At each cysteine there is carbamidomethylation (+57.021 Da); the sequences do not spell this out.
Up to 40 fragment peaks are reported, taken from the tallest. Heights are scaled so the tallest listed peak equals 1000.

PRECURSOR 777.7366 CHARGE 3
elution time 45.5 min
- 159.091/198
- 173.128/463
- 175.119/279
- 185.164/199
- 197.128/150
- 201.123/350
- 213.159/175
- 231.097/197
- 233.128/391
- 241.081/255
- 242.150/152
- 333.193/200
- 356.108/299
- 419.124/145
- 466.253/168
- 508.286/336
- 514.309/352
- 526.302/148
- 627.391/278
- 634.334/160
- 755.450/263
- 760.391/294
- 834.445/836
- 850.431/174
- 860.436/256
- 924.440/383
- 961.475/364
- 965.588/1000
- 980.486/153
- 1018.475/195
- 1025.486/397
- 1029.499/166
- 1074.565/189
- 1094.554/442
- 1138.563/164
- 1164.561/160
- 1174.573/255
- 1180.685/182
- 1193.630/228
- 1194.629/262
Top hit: SIAVHPTQPYVLTSSDDM(ox)LIK
How sure: 90%
PTMs: oxidation on M18
Chemical formula: C103H167N25O34S
Calculated mass: 2330.1828 Da
Precursor mass error: +2.2 ppm
Share of listed intensity explained: 40%
Cleavages seen: 8 of 20
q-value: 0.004
Residues the ladder does not order: S1-I2, A3-H5, P6-Q8, S14-K21
Labelled peaks: 173.128 a2; 201.123 b2; 466.253 b9^2; 508.286 b5; 834.445 b8; 860.436 y8-CH4SO; 924.440 y8; 1025.486 y9; 1074.565 y10-CH4SO; 1094.554 b10; 1138.563 y10; 1193.630 b11; 1194.629 b11 M+1

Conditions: Protease for the digest: trypsin. Instrument for these spectra: Orbitrap Fusion Lumos.